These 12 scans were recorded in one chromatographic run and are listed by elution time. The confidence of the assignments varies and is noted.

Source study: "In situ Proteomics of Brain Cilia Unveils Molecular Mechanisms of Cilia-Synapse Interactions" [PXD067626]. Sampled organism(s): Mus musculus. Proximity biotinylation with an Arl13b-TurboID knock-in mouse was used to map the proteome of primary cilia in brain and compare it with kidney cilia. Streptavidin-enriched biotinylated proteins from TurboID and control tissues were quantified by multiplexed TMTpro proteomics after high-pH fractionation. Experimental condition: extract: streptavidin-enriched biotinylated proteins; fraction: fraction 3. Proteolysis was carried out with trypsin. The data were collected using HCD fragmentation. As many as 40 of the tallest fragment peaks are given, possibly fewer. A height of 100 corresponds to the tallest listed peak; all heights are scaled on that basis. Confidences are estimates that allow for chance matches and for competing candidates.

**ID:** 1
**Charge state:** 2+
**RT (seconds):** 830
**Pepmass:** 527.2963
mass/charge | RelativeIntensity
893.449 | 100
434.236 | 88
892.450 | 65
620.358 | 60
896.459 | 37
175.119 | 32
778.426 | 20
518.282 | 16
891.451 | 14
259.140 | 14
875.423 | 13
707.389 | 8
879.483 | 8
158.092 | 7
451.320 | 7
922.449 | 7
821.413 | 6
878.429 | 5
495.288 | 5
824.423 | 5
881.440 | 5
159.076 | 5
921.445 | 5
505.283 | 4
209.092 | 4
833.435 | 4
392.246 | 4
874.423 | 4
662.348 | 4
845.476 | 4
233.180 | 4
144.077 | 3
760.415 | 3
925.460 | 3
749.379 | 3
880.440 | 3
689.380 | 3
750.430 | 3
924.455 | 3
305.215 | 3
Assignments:
- 175.12: y(1)
- 434.24: y(4)
- 662.35: y(6)
- 392.25: b(1)
- 620.36: b(3)
- 707.39: b(4)
- 778.43: b(5)
- 158.09: y(1)-NH3
- 259.14: y(2)-NH3
- 689.38: b(4)-H2O
- 760.42: b(5)-H2O
- 750.43: a(5)
- 159.08: int(SA)
- 305.22: whole tag
Suggested sequence: (tmtpro)-SIDSATR
Reliability: 95%
Close rivals: n/a
Monoisotopic mass: 1052.5787 Da | Cleavages seen: 5 of 6 | Measured neutral mass: 1052.578 Da

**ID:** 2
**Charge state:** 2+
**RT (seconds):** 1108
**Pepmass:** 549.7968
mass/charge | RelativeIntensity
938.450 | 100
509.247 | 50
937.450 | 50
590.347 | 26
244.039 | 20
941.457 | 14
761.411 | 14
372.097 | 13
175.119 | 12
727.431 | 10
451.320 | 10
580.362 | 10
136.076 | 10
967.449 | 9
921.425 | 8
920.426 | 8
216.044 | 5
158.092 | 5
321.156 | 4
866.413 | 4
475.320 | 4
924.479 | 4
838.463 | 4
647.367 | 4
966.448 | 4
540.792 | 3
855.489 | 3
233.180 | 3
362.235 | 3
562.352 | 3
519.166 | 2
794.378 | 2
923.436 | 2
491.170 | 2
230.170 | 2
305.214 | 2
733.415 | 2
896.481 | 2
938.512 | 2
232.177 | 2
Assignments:
- 175.12: y(1)
- 509.25: y(4)
- 362.24: b(1)
- 475.32: b(2)
- 590.35: b(3)
- 647.37: b(4)
- 761.41: b(5)
- 924.48: b(6)
- 158.09: y(1)-NH3
- 321.16: y(2)-NH3
- 562.35: a(3)
- 733.42: a(5)
- 896.48: a(6)
- 540.79: precursor-H2O^2
- 136.08: imm. Y
- 305.21: whole tag
Suggested sequence: (tmtpro)-GLDGNYR
Reliability: 99%
Close rivals: n/a
Monoisotopic mass: 1097.5790 Da | Cleavages seen: 6 of 6 | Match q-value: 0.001 | Protein: Serine/threonine-protein kinase mTOR (Mtor, Q9JLN9) | Position in protein: 2391-2397 | Organism: Mus musculus | Measured neutral mass: 1097.579 Da

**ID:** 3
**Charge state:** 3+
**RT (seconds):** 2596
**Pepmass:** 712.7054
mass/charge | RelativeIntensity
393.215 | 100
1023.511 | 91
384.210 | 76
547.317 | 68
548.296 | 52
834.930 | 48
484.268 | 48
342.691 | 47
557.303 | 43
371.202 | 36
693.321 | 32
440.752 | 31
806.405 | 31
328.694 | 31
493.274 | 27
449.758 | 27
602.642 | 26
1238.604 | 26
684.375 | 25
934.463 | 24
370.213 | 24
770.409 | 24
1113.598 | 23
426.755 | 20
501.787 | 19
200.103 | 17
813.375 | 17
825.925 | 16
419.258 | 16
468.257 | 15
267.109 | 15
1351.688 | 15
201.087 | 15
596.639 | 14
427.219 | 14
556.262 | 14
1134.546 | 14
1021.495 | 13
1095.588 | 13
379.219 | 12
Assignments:
- 468.26: y(4)
- 813.38: y(7)
- 1023.51: y(9)
- 1238.60: y(11)
- 1351.69: y(12)
- 419.26: b(1)
- 547.32: b(2)
- 684.38: b(3)
- 342.69: b(3)^2
- 393.22: b(4)^2
- 449.76: b(5)^2
- 493.27: b(6)^2
- 1113.60: b(7)
- 557.30: b(7)^2
- 770.41: b(11)^2
- 834.93: b(12)^2
- 200.10: y(2)-H2O
- 201.09: y(2)-NH3
- 1134.55: y(10)-NH3
- 384.21: b(4)-H2O^2
- 440.75: b(5)-H2O^2
- 484.27: b(6)-H2O^2
- 1095.59: b(7)-H2O
- 548.30: b(7)-H2O^2
- 825.93: b(12)-H2O^2
- 267.11: int(EH)
- 427.22: int(PLTD)
- 556.26: int(PLTDE)
- 693.32: int(PLTDEH)
Suggested sequence: (tmtpro)-NQHTLSQPLTDEHLQA
Reliability: 99%
Close rivals: n/a
Monoisotopic mass: 2135.0932 Da | Cleavages seen: 10 of 15 | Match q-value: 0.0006 | Protein: EPM2A-interacting protein 1 (Epm2aip1, Q8VEH5) | Position in protein: 568-583 | Organism: Mus musculus | Measured neutral mass: 2135.094 Da

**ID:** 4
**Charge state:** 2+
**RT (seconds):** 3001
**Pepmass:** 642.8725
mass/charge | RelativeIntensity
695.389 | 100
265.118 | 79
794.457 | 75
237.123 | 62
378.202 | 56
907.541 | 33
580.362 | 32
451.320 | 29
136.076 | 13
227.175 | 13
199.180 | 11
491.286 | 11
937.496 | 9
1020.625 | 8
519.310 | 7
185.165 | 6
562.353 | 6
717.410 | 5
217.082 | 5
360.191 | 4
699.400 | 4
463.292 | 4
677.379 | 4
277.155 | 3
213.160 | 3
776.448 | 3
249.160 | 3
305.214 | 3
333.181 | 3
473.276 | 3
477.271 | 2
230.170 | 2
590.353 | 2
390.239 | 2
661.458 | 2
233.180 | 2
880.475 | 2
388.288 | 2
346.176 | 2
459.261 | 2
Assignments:
- 451.32: y(1)
- 580.36: y(2)
- 695.39: y(3)
- 794.46: y(4)
- 907.54: y(5)
- 1020.63: y(6)
- 265.12: b(2)
- 378.20: b(3)
- 491.29: b(4)
- 590.35: b(5)
- 562.35: y(2)-H2O
- 677.38: y(3)-H2O
- 776.45: y(4)-H2O
- 360.19: b(3)-H2O
- 473.28: b(4)-H2O
- 237.12: a(2)
- 463.29: a(4)
- 185.17: int(LV-CO)
- 199.18: int(LL-CO)
- 213.16: int(LV)
- 227.18: int(LL)
- 249.16: int(YL-CO)
- 277.16: int(YL)
- 390.24: int(YLL)
- 136.08: imm. Y
- 305.21: whole tag
Suggested sequence: TYLLVDEK(tmtpro)
Reliability: 99%
Close rivals: n/a
Monoisotopic mass: 1283.7298 Da | Cleavages seen: 6 of 7 | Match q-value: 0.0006 | Protein: Exportin-4 (Xpo4, Q9ESJ0) | Position in protein: 648-655 | Organism: Mus musculus | Measured neutral mass: 1283.730 Da

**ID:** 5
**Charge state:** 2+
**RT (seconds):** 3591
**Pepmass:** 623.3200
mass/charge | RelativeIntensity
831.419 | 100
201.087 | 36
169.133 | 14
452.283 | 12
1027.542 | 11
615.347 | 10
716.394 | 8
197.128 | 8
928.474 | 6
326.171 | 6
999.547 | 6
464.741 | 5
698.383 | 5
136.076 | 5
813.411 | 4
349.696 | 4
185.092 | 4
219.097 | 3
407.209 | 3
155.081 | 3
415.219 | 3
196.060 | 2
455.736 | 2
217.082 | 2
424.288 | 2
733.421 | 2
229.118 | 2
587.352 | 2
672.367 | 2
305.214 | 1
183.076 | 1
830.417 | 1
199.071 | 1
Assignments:
- 219.10: y(2)
- 415.22: y(4)
- 452.28: b(1)
- 615.35: b(2)
- 716.39: b(3)
- 831.42: b(4)
- 928.47: b(5)
- 1027.54: b(6)
- 201.09: y(2)-H2O
- 698.38: b(3)-H2O
- 813.41: b(4)-H2O
- 424.29: a(1)
- 587.35: a(2)
- 999.55: a(6)
- 169.13: int(PV-CO)
- 197.13: int(PV)
- 199.07: int(TD-H2O)
- 217.08: int(TD)
- 229.12: int(VE)
- 326.17: int(PVE)
- 136.08: imm. Y
- 305.21: whole tag
Suggested sequence: (tmtpro)-FYTDPVEA
Reliability: 99%
Close rivals: n/a
Monoisotopic mass: 1244.6250 Da | Cleavages seen: 6 of 7 | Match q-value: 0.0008 | Protein: Succinyl-CoA:3-ketoacid coenzyme A transferase 1, mitochondrial (Oxct1, Q9D0K2) | Position in protein: 42-49 | Organism: Mus musculus | Measured neutral mass: 1244.625 Da

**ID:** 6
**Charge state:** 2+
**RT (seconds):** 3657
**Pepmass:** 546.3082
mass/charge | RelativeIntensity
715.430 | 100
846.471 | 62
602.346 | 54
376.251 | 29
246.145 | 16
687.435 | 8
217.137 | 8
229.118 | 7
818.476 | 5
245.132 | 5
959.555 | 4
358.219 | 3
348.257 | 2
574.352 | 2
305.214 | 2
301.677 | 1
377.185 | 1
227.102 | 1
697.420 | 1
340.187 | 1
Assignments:
- 246.15: y(2)
- 377.19: y(3)
- 376.25: b(1)
- 602.35: b(3)
- 715.43: b(4)
- 846.47: b(5)
- 959.56: b(6)
- 229.12: y(2)-NH3
- 697.42: b(4)-H2O
- 348.26: a(1)
- 574.35: a(3)
- 687.44: a(4)
- 818.48: a(5)
- 217.14: int(IM-CO)
- 227.10: int(PE)
- 245.13: int(IM)
- 340.19: int(PEI)
- 305.21: whole tag
Suggested sequence: (tmtpro)-APEIMLN
Reliability: 99%
Close rivals: n/a
Monoisotopic mass: 1090.6017 Da | Cleavages seen: 5 of 6 | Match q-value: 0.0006 | Measured neutral mass: 1090.602 Da

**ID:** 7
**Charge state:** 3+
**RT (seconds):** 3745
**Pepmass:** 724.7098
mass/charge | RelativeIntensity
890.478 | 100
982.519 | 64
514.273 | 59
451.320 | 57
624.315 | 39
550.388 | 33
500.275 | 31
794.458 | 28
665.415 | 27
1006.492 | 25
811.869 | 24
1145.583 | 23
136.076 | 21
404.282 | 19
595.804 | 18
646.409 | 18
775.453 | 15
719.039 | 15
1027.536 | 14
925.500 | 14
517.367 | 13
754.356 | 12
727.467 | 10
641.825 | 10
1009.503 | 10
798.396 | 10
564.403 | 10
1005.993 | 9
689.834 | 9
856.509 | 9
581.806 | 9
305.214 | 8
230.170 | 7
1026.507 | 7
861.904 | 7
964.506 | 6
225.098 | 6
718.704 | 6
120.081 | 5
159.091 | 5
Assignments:
- 451.32: y(1)
- 550.39: y(2)
- 665.42: y(3)
- 794.46: y(4)
- 925.50: y(5)
- 982.52: y(6)
- 1145.58: y(7)
- 641.83: y(8)^2
- 404.28: b(1)
- 517.37: b(2)
- 646.41: b(3)
- 775.45: b(4)
- 890.48: b(5)
- 1027.54: b(6)
- 514.27: b(6)^2
- 595.80: b(7)^2
- 624.32: b(8)^2
- 689.83: b(9)^2
- 754.36: b(10)^2
- 811.87: b(11)^2
- 964.51: y(6)-H2O
- 718.70: precursor-H2O^3
- 719.04: precursor-NH3^3
- 136.08: imm. Y
- 305.21: whole tag
Suggested sequence: (tmtpro)-VLEEDHYGMEDVK(tmtpro)
Reliability: 99%
Close rivals: n/a
Monoisotopic mass: 2171.1066 Da | Cleavages seen: 12 of 12 | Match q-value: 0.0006 | Protein: Lon protease homolog, mitochondrial (Lonp1, Q8CGK3) | Position in protein: 475-487 | Organism: Mus musculus | Measured neutral mass: 2171.108 Da

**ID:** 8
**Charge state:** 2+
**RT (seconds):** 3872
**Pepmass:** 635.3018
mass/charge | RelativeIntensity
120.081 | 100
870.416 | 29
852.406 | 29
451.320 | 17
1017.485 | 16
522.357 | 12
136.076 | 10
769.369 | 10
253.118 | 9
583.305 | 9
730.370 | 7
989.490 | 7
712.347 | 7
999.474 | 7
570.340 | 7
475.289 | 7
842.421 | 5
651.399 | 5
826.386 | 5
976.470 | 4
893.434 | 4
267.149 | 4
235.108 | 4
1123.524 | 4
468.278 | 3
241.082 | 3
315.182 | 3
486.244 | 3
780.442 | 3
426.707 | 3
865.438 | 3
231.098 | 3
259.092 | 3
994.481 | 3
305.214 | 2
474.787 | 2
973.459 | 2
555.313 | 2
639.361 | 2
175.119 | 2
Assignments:
- 253.12: y(2)
- 468.28: b(1)
- 583.31: b(2)
- 712.35: b(3)
- 769.37: b(4)
- 870.42: b(5)
- 1017.49: b(6)
- 235.11: y(2)-H2O
- 852.41: b(5)-H2O
- 999.47: b(6)-H2O
- 555.31: a(2)
- 842.42: a(5)
- 989.49: a(6)
- 120.08: imm. F
- 136.08: imm. Y
- 305.21: whole tag
Suggested sequence: (tmtpro)-YDEGTFFS
Reliability: 99%
Close rivals: n/a
Monoisotopic mass: 1268.5886 Da | Cleavages seen: 6 of 7 | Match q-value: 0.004 | Protein: Calcium-dependent secretion activator 2 (Cadps2, Q8BYR5) | Position in protein: 1145-1152 | Organism: Mus musculus | Measured neutral mass: 1268.589 Da

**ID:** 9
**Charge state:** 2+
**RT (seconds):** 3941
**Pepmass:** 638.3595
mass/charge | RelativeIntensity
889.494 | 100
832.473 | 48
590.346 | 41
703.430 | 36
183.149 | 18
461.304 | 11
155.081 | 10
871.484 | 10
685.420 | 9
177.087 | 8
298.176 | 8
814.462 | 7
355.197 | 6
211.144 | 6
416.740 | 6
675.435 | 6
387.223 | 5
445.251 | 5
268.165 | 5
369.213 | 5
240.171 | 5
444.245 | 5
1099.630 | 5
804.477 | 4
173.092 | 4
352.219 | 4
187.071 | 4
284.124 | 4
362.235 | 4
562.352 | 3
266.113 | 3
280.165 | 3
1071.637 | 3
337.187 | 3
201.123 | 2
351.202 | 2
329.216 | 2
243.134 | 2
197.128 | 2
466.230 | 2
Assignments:
- 177.09: y(2)
- 387.22: y(4)
- 444.25: y(5)
- 362.24: b(1)
- 461.30: b(2)
- 590.35: b(3)
- 703.43: b(4)
- 832.47: b(5)
- 889.49: b(6)
- 1099.63: b(8)
- 369.21: y(4)-H2O
- 685.42: b(4)-H2O
- 814.46: b(5)-H2O
- 871.48: b(6)-H2O
- 562.35: a(3)
- 675.44: a(4)
- 804.48: a(5)
- 1071.64: a(8)
- 155.08: int(GP)
- 183.15: int(PL-CO)
- 187.07: int(EG)
- 201.12: int(LS)
- 211.14: int(PL)
- 243.13: int(EI)
- 266.11: int(EGP-H2O)
- 268.17: int(GPL)
- 280.17: int(PLS-H2O)
- 284.12: int(EGP)
- 298.18: int(PLS)
- 355.20: int(GPLS)
Suggested sequence: (tmtpro)-GVEIEGPLSA
Reliability: 99%
Close rivals: n/a
Monoisotopic mass: 1274.7043 Da | Cleavages seen: 7 of 9 | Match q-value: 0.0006 | Protein: Proteasome subunit beta type-4 (Psmb4, P99026) | Position in protein: 241-250 | Organism: Mus musculus | Measured neutral mass: 1274.704 Da

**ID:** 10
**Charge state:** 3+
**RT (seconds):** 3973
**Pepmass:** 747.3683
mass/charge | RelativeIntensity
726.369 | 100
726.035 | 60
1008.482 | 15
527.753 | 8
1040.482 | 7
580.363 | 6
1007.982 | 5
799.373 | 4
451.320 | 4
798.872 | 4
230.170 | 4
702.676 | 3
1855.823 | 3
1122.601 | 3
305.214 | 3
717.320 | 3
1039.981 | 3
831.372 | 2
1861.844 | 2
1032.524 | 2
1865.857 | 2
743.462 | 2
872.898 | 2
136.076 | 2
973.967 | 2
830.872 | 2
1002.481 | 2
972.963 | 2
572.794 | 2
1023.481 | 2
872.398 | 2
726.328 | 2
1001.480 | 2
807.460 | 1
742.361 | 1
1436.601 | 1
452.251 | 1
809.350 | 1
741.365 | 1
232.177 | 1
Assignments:
- 451.32: y(1)
- 580.36: y(2)
- 1032.52: y(6)
- 717.32: y(9)^2
- 452.25: b(1)
- 807.46: b(4)
- 743.46: b(4)-CH4SO
- 726.04: precursor-CH4SO^3
- 741.37: precursor-H2O^3
- 136.08: imm. Y
- 305.21: whole tag
- 726.37: precursor-CH4SO^3 iso1
Suggested sequence: (tmtpro)-M(ox)LLEYTDSSYDEK(tmtpro) and a sodium ion in place of a proton (+21.982 Da), position not fixed by the fragments
Reliability: 40%
Close rivals: other 60%
Measured neutral mass: 2239.083 Da

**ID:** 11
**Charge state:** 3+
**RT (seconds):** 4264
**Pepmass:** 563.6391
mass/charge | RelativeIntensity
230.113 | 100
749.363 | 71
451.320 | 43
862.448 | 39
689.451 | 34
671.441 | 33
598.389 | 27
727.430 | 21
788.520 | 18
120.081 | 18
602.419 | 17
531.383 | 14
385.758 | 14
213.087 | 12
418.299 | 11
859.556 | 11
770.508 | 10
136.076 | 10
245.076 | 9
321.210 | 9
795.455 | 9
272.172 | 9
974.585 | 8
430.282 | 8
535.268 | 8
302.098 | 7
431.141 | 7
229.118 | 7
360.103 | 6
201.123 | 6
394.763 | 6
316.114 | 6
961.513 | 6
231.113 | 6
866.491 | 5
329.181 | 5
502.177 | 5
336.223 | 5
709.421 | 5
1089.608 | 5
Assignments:
- 230.11: y(2)
- 329.18: y(3)
- 418.30: b(1)
- 531.38: b(2)
- 602.42: b(3)
- 689.45: b(4)
- 788.52: b(5)
- 859.56: b(6)
- 974.59: b(7)
- 1089.61: b(8)
- 213.09: y(2)-NH3
- 671.44: b(4)-H2O
- 770.51: b(5)-H2O
- 245.08: int(DE)
- 302.10: int(ADD)
- 316.11: int(DEA)
- 360.10: int(DDE)
- 431.14: int(ADDE)
Suggested sequence: (tmtpro)-LIASVADDEAAVPN
Reliability: 99%
Close rivals: n/a
Monoisotopic mass: 1687.8953 Da | Cleavages seen: 10 of 13 | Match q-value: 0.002 | Protein: L-lactate dehydrogenase B chain (Ldhb, P16125) | Position in protein: 8-21 | Organism: Mus musculus | Measured neutral mass: 1687.895 Da

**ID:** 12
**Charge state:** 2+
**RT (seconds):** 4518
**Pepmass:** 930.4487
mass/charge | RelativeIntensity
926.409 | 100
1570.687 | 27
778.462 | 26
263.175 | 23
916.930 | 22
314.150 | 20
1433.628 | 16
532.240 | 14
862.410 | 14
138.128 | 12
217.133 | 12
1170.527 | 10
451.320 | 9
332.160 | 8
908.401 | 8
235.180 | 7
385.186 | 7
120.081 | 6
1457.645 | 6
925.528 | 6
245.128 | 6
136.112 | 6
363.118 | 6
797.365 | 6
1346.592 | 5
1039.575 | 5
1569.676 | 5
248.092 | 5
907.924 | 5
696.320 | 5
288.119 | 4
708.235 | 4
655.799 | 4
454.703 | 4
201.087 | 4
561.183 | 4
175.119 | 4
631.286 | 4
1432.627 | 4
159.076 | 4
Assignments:
- 696.32: b(3)
- 797.37: b(4)
- 926.41: b(5)
- 1170.53: b(7)
- 1457.65: b(10)
- 159.08: y(2)-H2O
- 862.41: b(5)-CH4SO
- 908.40: b(5)-H2O
- 288.12: int(SAE)
- 314.15: int(PFS-H2O)
- 332.16: int(PFS)
- 532.24: int(PFSAE)
- 120.08: imm. F
Suggested sequence: (tmtpro)-M(ox)EDTEPFSAELLSA
Reliability: 80%
Close rivals: other 20%
Measured neutral mass: 1858.883 Da